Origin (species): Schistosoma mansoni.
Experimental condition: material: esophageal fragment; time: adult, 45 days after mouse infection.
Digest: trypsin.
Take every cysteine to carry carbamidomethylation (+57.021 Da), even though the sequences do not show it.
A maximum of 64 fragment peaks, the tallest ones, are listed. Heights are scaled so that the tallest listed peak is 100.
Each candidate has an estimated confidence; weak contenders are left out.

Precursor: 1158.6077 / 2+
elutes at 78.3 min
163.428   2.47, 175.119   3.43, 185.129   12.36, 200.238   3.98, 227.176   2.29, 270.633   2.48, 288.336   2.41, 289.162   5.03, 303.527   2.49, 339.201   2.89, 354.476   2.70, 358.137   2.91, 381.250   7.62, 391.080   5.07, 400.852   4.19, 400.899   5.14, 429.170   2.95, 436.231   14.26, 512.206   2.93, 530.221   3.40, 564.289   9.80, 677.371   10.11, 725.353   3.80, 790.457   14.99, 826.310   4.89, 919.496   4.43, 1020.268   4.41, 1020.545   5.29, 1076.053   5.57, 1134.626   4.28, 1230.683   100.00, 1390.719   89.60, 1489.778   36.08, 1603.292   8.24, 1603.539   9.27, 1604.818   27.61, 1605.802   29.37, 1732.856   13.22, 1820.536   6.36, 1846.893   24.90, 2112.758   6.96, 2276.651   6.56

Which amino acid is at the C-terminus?
Arginine, symbol R.

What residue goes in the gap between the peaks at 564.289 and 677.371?
Gap 113.082: leucine or isoleucine (L/I), residue mass 113.084.

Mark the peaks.
175.12 = y1 +R; 289.16 = y2 +N; 436.23 = y3 +F; 564.29 = y4 +Q; 677.37 = y5 +L; 790.46 = y6 +L; 919.50 = y7 +E; 1020.55 = y8 +T; 1230.68 = y10 +PL; 1390.72 = y11 +C; 1489.78 = y12 +V; 1604.82 = y13 +D; 1732.86 = y14 +Q; 1846.89 = y15 +N; 185.13 = b2 +AI; 381.25 = b4-H2O; 227.18 = internal-IL; 358.14 = internal-NQD; 429.17 = internal-ANQD

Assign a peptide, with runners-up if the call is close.
#1 AILTANQDVCPLTELLQFNR (confidence 99%)